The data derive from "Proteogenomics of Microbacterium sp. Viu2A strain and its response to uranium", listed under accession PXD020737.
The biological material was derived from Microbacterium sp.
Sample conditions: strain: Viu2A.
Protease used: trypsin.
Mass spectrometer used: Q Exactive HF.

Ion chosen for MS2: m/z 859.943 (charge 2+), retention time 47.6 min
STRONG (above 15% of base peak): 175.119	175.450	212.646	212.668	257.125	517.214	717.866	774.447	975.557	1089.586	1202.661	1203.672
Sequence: MEQQIDSLSPVTSKR (confidence 90%)
Modified residues: none; Molecular formula: C71H123N21O26S; Calculated mass: 1717.8669 Da; Intensity explained: 50%; Bond coverage: 4 of 14; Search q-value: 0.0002; Source protein: Polyribonucleotide nucleotidyltransferase (pnp, A0A4Y4B6L8); Position in protein: 402-416
Fragment ions:
y1: 175.12
y7: 774.45
y10: 1089.59
y11: 1202.66
b4: 517.21
int. QQ: 257.13